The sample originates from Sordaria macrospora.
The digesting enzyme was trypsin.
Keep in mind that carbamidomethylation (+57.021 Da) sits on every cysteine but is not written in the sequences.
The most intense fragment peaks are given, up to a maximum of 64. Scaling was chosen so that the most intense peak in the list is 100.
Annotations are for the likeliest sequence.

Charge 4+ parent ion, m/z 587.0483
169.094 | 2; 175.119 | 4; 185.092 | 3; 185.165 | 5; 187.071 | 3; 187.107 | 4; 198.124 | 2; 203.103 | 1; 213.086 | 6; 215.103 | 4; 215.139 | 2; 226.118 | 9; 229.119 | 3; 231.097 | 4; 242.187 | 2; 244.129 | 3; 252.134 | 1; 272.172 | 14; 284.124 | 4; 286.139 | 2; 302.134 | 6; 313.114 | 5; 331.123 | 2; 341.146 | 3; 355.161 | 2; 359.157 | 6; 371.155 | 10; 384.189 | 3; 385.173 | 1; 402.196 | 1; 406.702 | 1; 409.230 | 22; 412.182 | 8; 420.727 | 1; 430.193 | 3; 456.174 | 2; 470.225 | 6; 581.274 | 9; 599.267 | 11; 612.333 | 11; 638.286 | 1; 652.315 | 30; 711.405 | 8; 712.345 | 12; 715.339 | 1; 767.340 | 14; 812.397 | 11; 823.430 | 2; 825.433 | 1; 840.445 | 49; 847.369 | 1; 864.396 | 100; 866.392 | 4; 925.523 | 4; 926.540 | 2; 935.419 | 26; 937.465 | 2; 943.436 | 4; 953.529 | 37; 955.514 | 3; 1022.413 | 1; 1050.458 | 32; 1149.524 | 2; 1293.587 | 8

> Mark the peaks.
* 175.119 = y1+
* 185.092 = int. PS
* 187.071 = int. GE
* 187.107 = int. SV
* 213.086 = int. PD
* 215.103 = int. VD
* 226.118 = int. VGS-H2O
* 229.119 = int. EV
* 242.187 = b2+
* 244.129 = int. VGS
* 272.172 = y2+
* 284.124 = int. DAP
* 286.139 = int. GEV
* 302.134 = int. SVD
* 341.146 = int. PDAG
* 355.161 = int. APDA
* 359.157 = int. GSVD
* 371.155 = int. PSGE
* 409.230 = y3+
* 420.727 = b8++
* 456.174 = int. PDAGD
* 470.225 = int. PSGEV
* 581.274 = y5+
* 599.267 = int. PSGEVE
* 612.333 = b6+
* 638.286 = y13-H2O++
* 652.315 = y6+
* 711.405 = b7+
* 767.340 = y7+
* 823.430 = b8-NH3+
* 840.445 = b8+
* 847.369 = y8-NH3+
* 864.396 = y8+
* 935.419 = y9+
* 953.529 = b9+
* 1050.458 = y10+
* 1149.524 = y11+
* 1293.587 = y13+

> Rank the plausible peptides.
KLPSGEVELVGSVDAPDAGDHPR, probability 99%

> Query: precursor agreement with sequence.
Using the theoretical m/z of 587.0488, one obtains an error of -0.8 ppm.

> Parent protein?
Carboxy-cis,cis-muconate cyclase (SMACR_00654, A0A8S9A0K8), residues 175 to 197.

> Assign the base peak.
m/z 864.396 corresponds to y8+, i.e. the last 8 residues (PDAGDHPR), charge 1+.